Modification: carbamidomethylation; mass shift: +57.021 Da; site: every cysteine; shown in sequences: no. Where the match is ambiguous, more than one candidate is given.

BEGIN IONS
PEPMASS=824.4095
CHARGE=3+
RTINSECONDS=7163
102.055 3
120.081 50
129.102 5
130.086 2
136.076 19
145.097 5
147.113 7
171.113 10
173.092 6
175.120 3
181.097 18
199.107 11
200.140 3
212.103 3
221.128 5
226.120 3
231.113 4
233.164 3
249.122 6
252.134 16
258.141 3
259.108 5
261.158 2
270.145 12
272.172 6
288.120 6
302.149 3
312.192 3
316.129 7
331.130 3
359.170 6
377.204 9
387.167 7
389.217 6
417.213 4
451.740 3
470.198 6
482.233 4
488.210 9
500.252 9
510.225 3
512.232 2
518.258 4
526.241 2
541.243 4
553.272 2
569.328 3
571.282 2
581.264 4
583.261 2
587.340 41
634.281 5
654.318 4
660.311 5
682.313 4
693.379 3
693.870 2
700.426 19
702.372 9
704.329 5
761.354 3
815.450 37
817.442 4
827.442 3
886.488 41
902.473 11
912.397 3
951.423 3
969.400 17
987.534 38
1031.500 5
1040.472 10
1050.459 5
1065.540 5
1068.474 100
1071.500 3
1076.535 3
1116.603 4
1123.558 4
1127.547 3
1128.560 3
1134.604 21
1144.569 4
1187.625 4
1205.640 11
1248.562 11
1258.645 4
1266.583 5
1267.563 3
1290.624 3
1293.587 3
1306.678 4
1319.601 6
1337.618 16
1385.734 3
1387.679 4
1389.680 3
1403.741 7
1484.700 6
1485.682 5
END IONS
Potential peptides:
* (pyro)-QFGATATDHGVPTAFTADLPLTEK (99%)
Mass error: +2.0 ppm
Intensity explained: 78%
Backbone bonds with an ion: 18 of 23
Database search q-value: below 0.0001
Protein's organism: Rhizobium johnstonii
Measured neutral mass: 2470.207 Da
Peak labels: 147.113 is y1 | 377.204 is y3 | 587.340 is y5 | 700.426 is y6 | 815.450 is y7 | 886.488 is y8 | 987.534 is y9 | 1134.604 is y10 | 1205.640 is y11 | 1306.678 is y12 | 1403.741 is y13 | 702.372 is y13²⁺ | 259.108 is b2 | 316.129 is b3 | 387.167 is b4 | 488.210 is b5 | 660.311 is b7 | 912.397 is b9 | 969.400 is b10 | 1068.474 is b11 | 583.261 is b12²⁺ | 1266.583 is b13 | 1337.618 is b14 | 1484.700 is b15 | 129.102 is y1-H2O | 130.086 is y1-NH3 | 258.141 is y2-H2O | 569.328 is y5-H2O | 1116.603 is y10-H2O | 1187.625 is y11-H2O | 1385.734 is y13-H2O | 693.379 is y13-H2O²⁺ | 693.870 is y13-NH3²⁺ | 470.198 is b5-H2O | 541.243 is b6-H2O | 1050.459 is b11-H2O | 1248.562 is b13-H2O | 1319.601 is b14-H2O | 231.113 is a2 | 359.170 is a4 | 145.097 is internal-AT-CO | 171.113 is internal-PT-CO | 173.092 is internal-AT | 181.097 is internal-PT-H2O | 199.107 is internal-PT | 221.128 is internal-FT-CO | 249.122 is internal-FT | 252.134 is internal-PTA-H2O | 270.145 is internal-PTA | 288.120 is internal-ATD | 312.192 is internal-PLT | 417.213 is internal-PTAF | 518.258 is internal-PTAFT | 102.055 is imm(E) | 120.081 is imm(F)

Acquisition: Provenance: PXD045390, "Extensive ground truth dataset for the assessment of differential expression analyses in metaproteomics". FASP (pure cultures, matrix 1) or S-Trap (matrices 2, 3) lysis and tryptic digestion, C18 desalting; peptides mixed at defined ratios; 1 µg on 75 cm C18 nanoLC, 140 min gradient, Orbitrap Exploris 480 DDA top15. Proteins were proteolysed with trypsin. MS/MS on Orbitrap Exploris 480, fragmentation by HCD.